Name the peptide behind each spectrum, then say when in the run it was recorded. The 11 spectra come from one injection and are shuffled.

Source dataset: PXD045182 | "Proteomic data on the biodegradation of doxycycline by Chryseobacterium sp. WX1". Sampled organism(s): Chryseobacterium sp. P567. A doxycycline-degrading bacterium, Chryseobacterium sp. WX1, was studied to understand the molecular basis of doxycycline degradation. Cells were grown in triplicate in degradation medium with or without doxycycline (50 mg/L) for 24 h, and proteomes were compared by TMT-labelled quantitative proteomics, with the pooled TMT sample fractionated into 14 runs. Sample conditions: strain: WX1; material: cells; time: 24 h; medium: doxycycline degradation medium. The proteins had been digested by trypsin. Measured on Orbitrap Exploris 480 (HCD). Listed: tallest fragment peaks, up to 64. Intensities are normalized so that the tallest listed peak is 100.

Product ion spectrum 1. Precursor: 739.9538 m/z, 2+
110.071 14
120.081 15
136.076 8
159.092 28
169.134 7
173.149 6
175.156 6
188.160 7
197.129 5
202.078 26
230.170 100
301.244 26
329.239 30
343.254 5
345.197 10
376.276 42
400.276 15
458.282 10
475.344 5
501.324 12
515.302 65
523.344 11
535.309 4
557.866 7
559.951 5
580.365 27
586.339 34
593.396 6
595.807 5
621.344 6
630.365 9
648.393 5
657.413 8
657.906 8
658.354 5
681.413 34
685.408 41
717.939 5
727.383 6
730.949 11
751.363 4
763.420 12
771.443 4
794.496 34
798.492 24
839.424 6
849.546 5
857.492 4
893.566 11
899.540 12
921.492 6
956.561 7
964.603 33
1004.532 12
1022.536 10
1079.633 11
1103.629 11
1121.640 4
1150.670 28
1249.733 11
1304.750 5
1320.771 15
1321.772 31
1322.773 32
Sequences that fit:
- (tmt)-VAN(deam)AVLTGFK(tmt) (0.99)
Assigned peaks: y1 +K(tmt) at 376.276, y2 +F at 523.344, y3 +G at 580.365, y4 +T at 681.413, y5 +L at 794.496, y6 +V at 893.566, y7 +A at 964.603, y8 +N(deam) at 1079.633, y9 +A at 1150.670, b1 +(tmt)-V at 329.239, b2 +A at 400.276, b3 +N(deam) at 515.302, b4 +A at 586.339, b5 +V at 685.408, b6 +L at 798.492, b7 +T at 899.540, b8 +G at 956.561, b9 +F at 1103.629, a1 at 301.244, a5 at 657.413, precursor-H2O^2 at 730.949, imm(F) at 120.081, intact tag at 230.170
RT: 37.5 min

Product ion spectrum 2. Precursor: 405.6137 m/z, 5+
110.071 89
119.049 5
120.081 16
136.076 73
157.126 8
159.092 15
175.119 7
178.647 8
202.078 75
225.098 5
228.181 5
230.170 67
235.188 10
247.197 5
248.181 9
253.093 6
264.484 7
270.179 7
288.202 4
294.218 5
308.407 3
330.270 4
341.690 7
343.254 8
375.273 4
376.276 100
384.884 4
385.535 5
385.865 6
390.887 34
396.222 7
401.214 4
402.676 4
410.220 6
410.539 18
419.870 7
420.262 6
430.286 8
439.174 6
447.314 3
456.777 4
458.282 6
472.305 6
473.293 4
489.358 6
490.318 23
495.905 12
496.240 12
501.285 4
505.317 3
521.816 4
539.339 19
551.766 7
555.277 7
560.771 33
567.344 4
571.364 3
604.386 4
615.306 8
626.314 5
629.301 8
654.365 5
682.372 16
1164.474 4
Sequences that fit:
- (tmt)-ISHDHWDHLDYK(tmt) (0.99)
Assigned peaks: y1 +K(tmt) at 376.276, y2 +Y at 539.339, y3 +D at 654.365, b1 +(tmt)-I at 343.254, b2 +S at 430.286, b3 +H at 567.344, b4 +D at 682.372, b4^2 at 341.690, b5^2 +H at 410.220, b7^2 +WD at 560.771, b8^2 +H at 629.301, b8^3 at 419.870, b10^3 +LD at 495.905, b5-H2O^2 at 401.214, b7-H2O^2 at 551.766, int(SH) at 225.098, int(HD) at 253.093, int(DHW) at 439.174, imm(H) at 110.071, imm(Y) at 136.076, imm(W) at 159.092, intact tag at 230.170, b10^3 iso1 at 496.240
RT: 23.9 min

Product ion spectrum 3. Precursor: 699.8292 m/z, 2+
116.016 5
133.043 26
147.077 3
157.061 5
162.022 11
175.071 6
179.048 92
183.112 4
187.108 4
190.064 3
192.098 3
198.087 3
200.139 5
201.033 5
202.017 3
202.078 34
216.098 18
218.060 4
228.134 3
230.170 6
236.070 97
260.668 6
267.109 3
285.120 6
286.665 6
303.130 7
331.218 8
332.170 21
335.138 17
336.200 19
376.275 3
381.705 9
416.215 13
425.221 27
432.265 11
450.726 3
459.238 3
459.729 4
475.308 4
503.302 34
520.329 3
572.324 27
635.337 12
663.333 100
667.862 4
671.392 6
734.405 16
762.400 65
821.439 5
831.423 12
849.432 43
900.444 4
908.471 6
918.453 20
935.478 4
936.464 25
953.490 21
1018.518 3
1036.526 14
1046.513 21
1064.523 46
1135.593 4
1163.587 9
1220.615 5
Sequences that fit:
- (tmt)-TTAC(cam)VSSQVGC(cam) (0.99)
Assigned peaks: y1 +C(cam) at 179.048, y2 +G at 236.070, y3 +V at 335.138, b1 +(tmt)-T at 331.218, b2 +T at 432.265, b3 +A at 503.302, b4 +C(cam) at 663.333, b5 +V at 762.400, b6 +S at 849.432, b7 +S at 936.464, b8 +Q at 1064.523, b9 +V at 1163.587, b10 +G at 1220.615, y2-H2O at 218.060, b6-H2O at 831.423, b7-H2O at 918.453, b8-H2O at 1046.513, a3 at 475.308, a4 at 635.337, a5 at 734.405, a6 at 821.439, a7 at 908.471, a8 at 1036.526, a9 at 1135.593, int(SS-CO) at 147.077, int(SS-H2O) at 157.061, int(SS) at 175.071, int(VS) at 187.108, int(SQ-H2O) at 198.087, int(QV-CO) at 200.139, int(SQ) at 216.098, int(QV) at 228.134, int(SSQ-H2O) at 285.120, int(SSQ) at 303.130, imm(C(cam)) at 133.043, intact tag at 230.170
RT: 17.9 min

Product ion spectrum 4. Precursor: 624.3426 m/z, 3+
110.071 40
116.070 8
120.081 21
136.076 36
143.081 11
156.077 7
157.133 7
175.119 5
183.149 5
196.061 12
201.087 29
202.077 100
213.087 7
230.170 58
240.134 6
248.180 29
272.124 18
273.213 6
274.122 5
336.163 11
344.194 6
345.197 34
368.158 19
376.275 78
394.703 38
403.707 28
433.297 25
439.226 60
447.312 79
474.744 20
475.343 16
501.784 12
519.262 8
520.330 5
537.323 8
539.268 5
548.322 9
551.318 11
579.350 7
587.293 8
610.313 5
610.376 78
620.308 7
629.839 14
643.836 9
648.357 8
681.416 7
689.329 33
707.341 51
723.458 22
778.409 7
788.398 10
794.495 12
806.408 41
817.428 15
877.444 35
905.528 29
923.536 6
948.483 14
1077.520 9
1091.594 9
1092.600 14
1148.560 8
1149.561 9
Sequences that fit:
- (tmt)-SSN(deam)TSVAAEALYAK(tmt) (0.95)
Assigned peaks: y1 +K(tmt) at 376.275, y2 +A at 447.312, y3 +Y at 610.376, y4 +L at 723.458, y5 +A at 794.495, y6 +E at 923.536, b3 +(tmt)-SSN(deam) at 519.262, b4 +T at 620.308, b5 +S at 707.341, b6 +V at 806.408, b7 +A at 877.444, b8 +A at 948.483, b9 +E at 1077.520, b10 +A at 1148.560, y6-H2O at 905.528, b5-H2O at 689.329, b6-H2O at 788.398, a6 at 778.409, int(AA) at 143.081, int(AE) at 201.087, int(AAE) at 272.124, imm(Y) at 136.076, intact tag at 230.170, b10 iso1 at 1149.561
RT: 31.6 min

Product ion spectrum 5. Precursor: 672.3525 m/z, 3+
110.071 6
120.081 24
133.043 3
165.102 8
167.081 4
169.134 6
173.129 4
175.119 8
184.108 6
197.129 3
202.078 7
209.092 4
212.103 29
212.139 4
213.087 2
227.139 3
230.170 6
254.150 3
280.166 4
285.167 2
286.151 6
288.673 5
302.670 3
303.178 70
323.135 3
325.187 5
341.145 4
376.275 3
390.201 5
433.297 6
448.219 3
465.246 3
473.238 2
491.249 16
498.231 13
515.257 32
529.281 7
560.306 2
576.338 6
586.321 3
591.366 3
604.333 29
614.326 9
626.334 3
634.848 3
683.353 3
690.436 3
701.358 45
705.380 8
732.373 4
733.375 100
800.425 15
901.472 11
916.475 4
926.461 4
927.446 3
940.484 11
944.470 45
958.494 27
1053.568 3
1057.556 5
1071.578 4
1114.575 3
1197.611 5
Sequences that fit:
- (tmt)-C(cam)TIEPNLGTVSVPDQR (0.99)
Assigned peaks: y1 +R at 175.119, y2 +Q at 303.178, y4 +PD at 515.257, y5 +V at 614.326, y6 +S at 701.358, y7 +V at 800.425, y8 +T at 901.472, y9 +G at 958.494, y10 +L at 1071.578, b1 +(tmt)-C(cam) at 390.201, b2 +T at 491.249, b3 +I at 604.333, b4 +E at 733.375, b6 +PN at 944.470, b7 +L at 1057.556, b8 +G at 1114.575, y2-H2O at 285.167, y2-NH3 at 286.151, y4-NH3 at 498.231, y6-H2O at 683.353, y9-H2O at 940.484, y10-H2O at 1053.568, b2-H2O at 473.238, b3-H2O at 586.321, b6-H2O at 926.461, b6-NH3 at 927.446, b9-H2O at 1197.611, a3 at 576.338, a4 at 705.380, a6 at 916.475, int(VP-CO) at 169.134, int(PN-CO) at 184.108, int(VP) at 197.129, int(PN) at 212.103, int(PD) at 213.087, int(EPN-H2O) at 323.135, int(PNL) at 325.187, int(EPN) at 341.145, imm(C(cam)) at 133.043, intact tag at 230.170
RT: 30.6 min

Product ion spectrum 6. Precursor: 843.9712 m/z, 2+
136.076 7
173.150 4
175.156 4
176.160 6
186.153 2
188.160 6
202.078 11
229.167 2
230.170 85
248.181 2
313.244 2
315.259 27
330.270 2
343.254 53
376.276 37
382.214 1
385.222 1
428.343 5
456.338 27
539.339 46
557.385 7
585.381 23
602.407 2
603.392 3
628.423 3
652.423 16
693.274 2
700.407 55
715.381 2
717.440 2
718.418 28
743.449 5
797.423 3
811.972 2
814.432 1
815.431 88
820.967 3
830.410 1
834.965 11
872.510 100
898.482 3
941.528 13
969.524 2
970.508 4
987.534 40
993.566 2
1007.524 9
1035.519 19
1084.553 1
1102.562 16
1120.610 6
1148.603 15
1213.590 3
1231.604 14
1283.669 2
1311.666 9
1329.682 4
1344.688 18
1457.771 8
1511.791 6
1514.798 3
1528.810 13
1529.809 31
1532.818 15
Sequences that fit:
- (tmt)-LLEDN(deam)GYIYK(tmt) (0.99)
Assigned peaks: y1 +K(tmt) at 376.276, y2 +Y at 539.339, y3 +I at 652.423, y5 +GY at 872.510, y6 +N(deam) at 987.534, y7 +D at 1102.562, y8 +E at 1231.604, y9 +L at 1344.688, b1 +(tmt)-L at 343.254, b2 +L at 456.338, b3 +E at 585.381, b4 +D at 700.407, b5 +N(deam) at 815.431, b7 +GY at 1035.519, b8 +I at 1148.603, b9 +Y at 1311.666, y6-NH3 at 970.508, y7-H2O at 1084.553, y8-H2O at 1213.590, b5-H2O at 797.423, a1 at 315.259, a2 at 428.343, a3 at 557.385, a7 at 1007.524, a8 at 1120.610, a9 at 1283.669, precursor-H2O^2 at 834.965, imm(Y) at 136.076, intact tag at 230.170
RT: 35.2 min

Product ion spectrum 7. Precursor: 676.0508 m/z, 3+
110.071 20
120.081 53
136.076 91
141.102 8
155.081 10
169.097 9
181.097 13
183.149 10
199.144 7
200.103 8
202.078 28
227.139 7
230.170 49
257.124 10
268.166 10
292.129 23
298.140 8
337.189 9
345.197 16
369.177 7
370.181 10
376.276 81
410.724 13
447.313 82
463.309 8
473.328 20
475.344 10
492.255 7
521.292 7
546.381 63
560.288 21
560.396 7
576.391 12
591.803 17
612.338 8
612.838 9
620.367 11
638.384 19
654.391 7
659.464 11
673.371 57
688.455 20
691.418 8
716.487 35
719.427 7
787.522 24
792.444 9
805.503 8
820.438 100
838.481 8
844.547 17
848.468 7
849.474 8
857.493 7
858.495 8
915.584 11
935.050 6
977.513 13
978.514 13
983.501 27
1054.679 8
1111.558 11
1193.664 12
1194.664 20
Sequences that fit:
- (tmt)-N(deam)NTLFYQAGAGLVAK(tmt) (0.95)
Assigned peaks: y1 +K(tmt) at 376.276, y2 +A at 447.313, y3 +V at 546.381, y4 +L at 659.464, y5 +G at 716.487, y6 +A at 787.522, y7 +G at 844.547, y8 +A at 915.584, b1 +(tmt)-N(deam) at 345.197, b3 +NT at 560.288, b4 +L at 673.371, b5 +F at 820.438, b6 +Y at 983.501, b7 +Q at 1111.558, a5 at 792.444, int(QA) at 200.103, int(QAG) at 257.124, int(YQ) at 292.129, imm(F) at 120.081, imm(Y) at 136.076, intact tag at 230.170
RT: 38.9 min

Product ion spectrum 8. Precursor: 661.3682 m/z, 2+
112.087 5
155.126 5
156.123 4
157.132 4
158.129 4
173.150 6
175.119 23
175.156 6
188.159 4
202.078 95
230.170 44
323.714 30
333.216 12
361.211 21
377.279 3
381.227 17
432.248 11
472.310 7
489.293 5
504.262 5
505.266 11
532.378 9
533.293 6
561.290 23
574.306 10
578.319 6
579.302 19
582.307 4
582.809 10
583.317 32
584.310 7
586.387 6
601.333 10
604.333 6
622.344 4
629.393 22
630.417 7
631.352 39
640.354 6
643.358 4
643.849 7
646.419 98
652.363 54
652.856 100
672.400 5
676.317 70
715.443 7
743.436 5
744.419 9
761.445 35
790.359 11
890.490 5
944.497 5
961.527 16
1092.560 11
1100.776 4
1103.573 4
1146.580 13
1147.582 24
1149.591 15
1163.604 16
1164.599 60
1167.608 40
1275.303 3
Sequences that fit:
- (tmt)-MAEN(deam)NK(tmt)R (0.99)
Assigned peaks: y1 +R at 175.119, y2 +K(tmt) at 532.378, y3 +N at 646.419, y4 +N(deam) at 761.445, y4^2 at 381.227, y5 +E at 890.490, y6 +A at 961.527, b1 +(tmt)-M at 361.211, b2 +A at 432.248, b3 +E at 561.290, b4 +N(deam) at 676.317, b5 +N at 790.359, y3-NH3 at 629.393, y4-H2O at 743.436, y4-NH3 at 744.419, y6-NH3 at 944.497, a1 at 333.216, a3 at 533.293, precursor-H2O^2 at 652.363, precursor-NH3^2 at 652.856, int(NK(tmt)) at 472.310, imm(R-NH3) at 112.087, intact tag at 230.170
RT: 11.7 min

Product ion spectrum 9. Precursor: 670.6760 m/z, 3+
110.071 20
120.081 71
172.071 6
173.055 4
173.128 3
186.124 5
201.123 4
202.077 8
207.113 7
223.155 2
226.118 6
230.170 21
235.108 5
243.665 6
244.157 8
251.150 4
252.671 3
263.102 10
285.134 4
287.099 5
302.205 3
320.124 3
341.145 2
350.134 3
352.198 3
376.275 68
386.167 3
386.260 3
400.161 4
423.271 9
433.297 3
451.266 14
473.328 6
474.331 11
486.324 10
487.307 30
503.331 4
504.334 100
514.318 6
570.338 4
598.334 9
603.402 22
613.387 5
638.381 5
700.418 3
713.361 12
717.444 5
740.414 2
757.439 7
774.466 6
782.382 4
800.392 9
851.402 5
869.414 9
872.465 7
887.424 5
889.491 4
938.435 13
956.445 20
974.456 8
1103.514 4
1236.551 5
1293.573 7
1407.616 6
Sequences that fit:
- VTLHFDSSSFDGNVQK(tmt) (0.99)
Assigned peaks: y1 +K(tmt) at 376.275, y2 +Q at 504.334, y2^2 at 252.671, y3 +V at 603.402, y3^2 at 302.205, y4 +N at 717.444, y5 +G at 774.466, y6 +D at 889.491, b2 +VT at 201.123, b4 +LH at 451.266, b5 +F at 598.334, b6 +D at 713.361, b7 +S at 800.392, b8 +S at 887.424, b9 +S at 974.456, b11 +FD at 1236.551, b12 +G at 1293.573, b13 +N at 1407.616, y2-H2O at 486.324, y2-NH3 at 487.307, y2-NH3^2 at 244.157, y4-NH3 at 700.418, y5-NH3 at 757.439, y6-NH3 at 872.465, b7-H2O at 782.382, b8-H2O at 869.414, b9-H2O at 956.445, b10-H2O at 1103.514, a2 at 173.128, a4 at 423.271, a5 at 570.338, int(GN) at 172.071, int(DG) at 173.055, int(SF-CO) at 207.113, int(LH-CO) at 223.155, int(SF) at 235.108, int(LH) at 251.150, int(FD) at 263.102, int(HF) at 285.134, int(DGN) at 287.099, int(FDG) at 320.124, int(FDS) at 350.134, int(TLH) at 352.198, int(DGNV) at 386.167, int(HFD) at 400.161, imm(H) at 110.071, imm(F) at 120.081, intact tag at 230.170
RT: 29.8 min

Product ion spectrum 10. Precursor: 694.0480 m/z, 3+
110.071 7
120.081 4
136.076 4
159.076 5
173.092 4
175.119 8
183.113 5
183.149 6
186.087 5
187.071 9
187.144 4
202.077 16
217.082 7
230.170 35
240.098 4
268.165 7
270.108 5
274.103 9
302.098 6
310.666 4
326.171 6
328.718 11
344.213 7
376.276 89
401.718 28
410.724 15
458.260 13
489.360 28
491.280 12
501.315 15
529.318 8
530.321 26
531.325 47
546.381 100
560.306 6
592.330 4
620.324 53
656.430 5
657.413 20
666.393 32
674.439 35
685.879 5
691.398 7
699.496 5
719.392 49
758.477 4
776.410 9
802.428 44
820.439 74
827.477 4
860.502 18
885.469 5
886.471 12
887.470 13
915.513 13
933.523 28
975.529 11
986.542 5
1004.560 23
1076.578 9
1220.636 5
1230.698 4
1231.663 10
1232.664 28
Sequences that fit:
- (tmt)-NFEVTLATDGEQGLK(tmt) (0.99)
Assigned peaks: y1 +K(tmt) at 376.276, y2 +L at 489.360, y3 +G at 546.381, y4 +Q at 674.439, y6 +GE at 860.502, y7 +D at 975.529, y8 +T at 1076.578, b1 +(tmt)-N at 344.213, b2 +F at 491.280, b3 +E at 620.324, b4 +V at 719.392, b5 +T at 820.439, b6 +L at 933.523, b7 +A at 1004.560, b9 +TD at 1220.636, y4-H2O at 656.430, y4-NH3 at 657.413, b5-H2O at 802.428, b6-H2O at 915.513, b7-H2O at 986.542, a3 at 592.330, a4 at 691.398, int(GE-CO) at 159.076, int(AT) at 173.092, int(QG) at 186.087, int(GE) at 187.071, int(TD) at 217.082, int(TDG) at 274.103, int(DGE) at 302.098, imm(F) at 120.081, intact tag at 230.170
RT: 35.7 min

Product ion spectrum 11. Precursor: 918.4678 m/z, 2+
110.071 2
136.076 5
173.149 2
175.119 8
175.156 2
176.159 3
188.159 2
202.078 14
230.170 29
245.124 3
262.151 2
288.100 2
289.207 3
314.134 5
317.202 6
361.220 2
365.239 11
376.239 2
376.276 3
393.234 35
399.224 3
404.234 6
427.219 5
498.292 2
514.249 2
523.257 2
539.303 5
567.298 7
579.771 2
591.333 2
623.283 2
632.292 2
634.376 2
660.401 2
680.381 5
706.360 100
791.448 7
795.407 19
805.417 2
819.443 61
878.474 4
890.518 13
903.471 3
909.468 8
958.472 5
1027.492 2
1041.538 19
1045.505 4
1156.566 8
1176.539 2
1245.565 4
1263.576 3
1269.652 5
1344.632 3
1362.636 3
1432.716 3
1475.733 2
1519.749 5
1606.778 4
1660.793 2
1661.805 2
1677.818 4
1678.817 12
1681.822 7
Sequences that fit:
- (tmt)-SSYIDYSMSVIVSR (0.90)
Assigned peaks: y1 +R at 175.119, y2 +S at 262.151, y3 +V at 361.220, y6 +SVI at 660.401, y7 +M at 791.448, y8 +S at 878.474, y9 +Y at 1041.538, y10 +D at 1156.566, y11 +I at 1269.652, y12 +Y at 1432.716, y13 +S at 1519.749, b1 +(tmt)-S at 317.202, b2 +S at 404.234, b3 +Y at 567.298, b4 +I at 680.381, b5 +D at 795.407, b6 +Y at 958.472, b7 +S at 1045.505, b8 +M at 1176.539, b9 +S at 1263.576, b10 +V at 1362.636, b11 +I at 1475.733, y2-NH3 at 245.124, b7-H2O at 1027.492, b9-H2O at 1245.565, b10-H2O at 1344.632, a1 at 289.207, a2 at 376.239, a3 at 539.303, precursor-H2O^2 at 909.468, imm(Y) at 136.076, intact tag at 230.170
RT: 38.1 min